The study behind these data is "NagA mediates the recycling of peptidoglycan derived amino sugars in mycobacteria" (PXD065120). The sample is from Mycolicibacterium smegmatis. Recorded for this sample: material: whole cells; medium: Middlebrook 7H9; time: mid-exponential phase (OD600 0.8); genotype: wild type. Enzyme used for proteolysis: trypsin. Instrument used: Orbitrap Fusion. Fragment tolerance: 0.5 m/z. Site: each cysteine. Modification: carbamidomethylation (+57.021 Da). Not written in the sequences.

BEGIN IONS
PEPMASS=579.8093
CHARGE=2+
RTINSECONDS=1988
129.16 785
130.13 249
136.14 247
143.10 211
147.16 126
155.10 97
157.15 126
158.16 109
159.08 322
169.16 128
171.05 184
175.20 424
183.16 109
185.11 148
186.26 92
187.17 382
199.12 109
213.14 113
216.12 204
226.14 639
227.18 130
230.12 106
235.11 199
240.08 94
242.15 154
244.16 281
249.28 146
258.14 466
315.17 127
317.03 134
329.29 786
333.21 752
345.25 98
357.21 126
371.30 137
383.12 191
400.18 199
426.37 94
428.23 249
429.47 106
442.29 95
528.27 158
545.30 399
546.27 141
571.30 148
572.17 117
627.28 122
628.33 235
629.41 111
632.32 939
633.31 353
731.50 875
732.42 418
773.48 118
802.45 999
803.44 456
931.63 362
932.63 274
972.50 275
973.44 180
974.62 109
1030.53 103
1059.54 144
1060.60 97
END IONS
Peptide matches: {"VSGLAVSPDGTR": "very strong"}
Molecular formula: C48H83N15O18
Calculated monoisotopic mass: 1157.6041 Da
Precursor mass error: -0.0 ppm
Cleavages seen: 9 of 11
Source protein: Peptidase S9, prolyl oligopeptidase (MSMEG_4633, A0R158)
Taxon: Mycolicibacterium smegmatis
Observed mass: 1157.604 Da
Order not shown by the fragments: P8-D9, G10-T11
Interpreted peaks: 175.20: y1 | 333.21: y3 | 545.30: y5 | 632.32: y6 | 731.50: y7 | 802.45: y8 | 972.50: y10 | 1059.54: y11 | 187.17: b2 | 244.16: b3 | 357.21: b4 | 428.23: b5 | 157.15: y1-H2O | 258.14: y2-H2O | 315.17: y3-H2O | 528.27: y5-NH3 | 169.16: b2-H2O | 226.14: b3-H2O | 159.08: a2 | 216.12: a3 | 329.29: a4 | 400.18: a5 | 546.27: y5 isotope | 633.31: y6 isotope | 732.42: y7 isotope | 803.44: y8 isotope | 973.44: y10 isotope | 1060.60: y11 isotope